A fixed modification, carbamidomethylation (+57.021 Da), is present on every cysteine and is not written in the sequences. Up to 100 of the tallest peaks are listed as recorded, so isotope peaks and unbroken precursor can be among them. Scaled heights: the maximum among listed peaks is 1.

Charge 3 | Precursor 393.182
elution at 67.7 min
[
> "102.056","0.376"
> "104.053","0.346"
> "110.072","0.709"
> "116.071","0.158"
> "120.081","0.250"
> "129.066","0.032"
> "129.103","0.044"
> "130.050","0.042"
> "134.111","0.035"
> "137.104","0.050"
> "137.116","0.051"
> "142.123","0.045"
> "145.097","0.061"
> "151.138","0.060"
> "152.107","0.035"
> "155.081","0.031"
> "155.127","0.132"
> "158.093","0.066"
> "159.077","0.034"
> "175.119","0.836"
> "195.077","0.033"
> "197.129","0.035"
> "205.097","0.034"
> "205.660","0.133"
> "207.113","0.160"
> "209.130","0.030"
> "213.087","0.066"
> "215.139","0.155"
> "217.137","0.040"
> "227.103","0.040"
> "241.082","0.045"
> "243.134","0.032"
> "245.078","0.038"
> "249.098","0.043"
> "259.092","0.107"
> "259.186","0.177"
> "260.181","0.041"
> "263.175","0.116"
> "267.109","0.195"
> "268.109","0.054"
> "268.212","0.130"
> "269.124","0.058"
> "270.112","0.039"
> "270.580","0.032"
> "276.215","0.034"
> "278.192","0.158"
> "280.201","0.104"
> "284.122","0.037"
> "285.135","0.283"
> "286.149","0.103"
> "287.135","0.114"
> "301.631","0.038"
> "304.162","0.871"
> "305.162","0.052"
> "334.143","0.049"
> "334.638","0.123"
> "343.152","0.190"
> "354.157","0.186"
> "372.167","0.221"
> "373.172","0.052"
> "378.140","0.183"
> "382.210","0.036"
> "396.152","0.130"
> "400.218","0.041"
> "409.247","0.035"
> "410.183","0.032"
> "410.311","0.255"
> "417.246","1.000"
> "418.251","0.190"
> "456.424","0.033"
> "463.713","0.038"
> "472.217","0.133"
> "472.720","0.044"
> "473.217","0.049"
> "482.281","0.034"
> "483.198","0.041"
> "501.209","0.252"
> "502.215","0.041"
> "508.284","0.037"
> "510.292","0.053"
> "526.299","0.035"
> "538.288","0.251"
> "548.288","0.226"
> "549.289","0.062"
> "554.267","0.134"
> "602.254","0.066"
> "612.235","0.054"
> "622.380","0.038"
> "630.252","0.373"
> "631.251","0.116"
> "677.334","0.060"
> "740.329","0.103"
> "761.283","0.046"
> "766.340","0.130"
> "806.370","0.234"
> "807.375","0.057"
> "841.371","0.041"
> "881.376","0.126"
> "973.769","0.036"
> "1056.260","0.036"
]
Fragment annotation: immonium E (102.056), immonium M (104.053), immonium H (110.072), immonium F (120.081), y1-NH3+ (158.093), y1+ (175.119), a2+ (207.113), y3++ (209.130), int(LE-CO) (215.139), int(EE-H2O) (241.082), int(LE) (243.134), int(HE-H2O) (249.098), int(EE) (259.092), int(HE) (267.109), int(HE) iso1 (268.109), int(FH) (285.135), y2-H2O+ (286.149), y2-NH3+ (287.135), y2+ (304.162), y2+ iso1 (305.162), b3-H2O+ (354.157), b3+ (372.167), b3+ iso1 (373.172), int(HEE-H2O) (378.140), int(HEE) (396.152), y3-NH3+ (400.218), y3+ (417.246), y3+ iso1 (418.251), y7++ (472.217), y7++ iso1 (472.720), a4+ (473.217), b4-H2O+ (483.198), b4+ (501.209), b4+ iso1 (502.215), y4+ (548.288), y4+ iso1 (549.289), a5+ (602.254), b5-H2O+ (612.235), b5+ (630.252), b5+ iso1 (631.251), y5+ (677.334), b6+ (761.283), y6+ (806.370), y6+ iso1 (807.375)
Interpretation: SFHEEMLER
Probability correct: 99%
Elemental formula: C50H76N14O17S | Matched intensity: 68% | Backbone bonds with an ion: 7 of 8 | Source protein: eIF-2-alpha kinase GCN2 (EIF2AK4, Q9P2K8) | Protein positions: 144-152 | Protein's organism: Homo sapiens

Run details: The sample was prepared from Homo sapiens. Recorded for this sample: material: cultured cells; method: SILAC triplex (light, medium, heavy), Q Exactive HCD DDA; mixed cell types: embryonic stem cells, embryonic stem cell-derived MSC, bone marrow-derived MSC; extract: nuclear protein fraction; fraction: 2. Enzyme: trypsin. MS/MS fragmentation: HCD.